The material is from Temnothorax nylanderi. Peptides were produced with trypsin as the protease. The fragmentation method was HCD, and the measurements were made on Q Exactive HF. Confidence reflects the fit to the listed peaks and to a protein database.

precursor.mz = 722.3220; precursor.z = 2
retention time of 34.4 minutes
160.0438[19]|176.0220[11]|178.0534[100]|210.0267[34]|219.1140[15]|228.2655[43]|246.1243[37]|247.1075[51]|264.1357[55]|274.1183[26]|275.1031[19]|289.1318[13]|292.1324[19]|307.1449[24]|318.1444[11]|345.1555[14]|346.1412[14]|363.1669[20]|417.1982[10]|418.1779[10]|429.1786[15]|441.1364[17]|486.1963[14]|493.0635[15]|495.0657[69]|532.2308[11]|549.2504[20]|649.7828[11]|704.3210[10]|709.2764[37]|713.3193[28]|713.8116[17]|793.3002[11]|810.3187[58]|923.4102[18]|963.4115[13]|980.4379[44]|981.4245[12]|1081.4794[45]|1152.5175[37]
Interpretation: QYATGLTC[+57.0215]NQC[+57.0215]K
Probability correct: 99%
Molecular formula: C58H94N18O21S2
Monoisotopic mass: 1442.6282 Da
Precursor error: +0.8 ppm
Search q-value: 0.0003
Neutral mass: 1442.629 Da
Stretches of unproven order: Q1-Y2, N9-Q10, C11-K12
Ion assignments: 307.1449 (y2), 549.2504 (y4), 709.2764 (y5), 810.3187 (y6), 923.4102 (y7), 980.4379 (y8), 1081.4794 (y9), 1152.5175 (y10), 292.1324 (b2), 363.1669 (b3), 289.1318 (y2-H2O), 418.1779 (y3-NH3), 793.3002 (y6-NH3), 963.4115 (y8-NH3), 649.7828 (y11-NH3²⁺), 274.1183 (b2-H2O), 275.1031 (b2-NH3), 345.1555 (b3-H2O), 346.1412 (b3-NH3), 264.1357 (a2), 713.3193 (precursor-H2O²⁺), 713.8116 (precursor-NH3²⁺)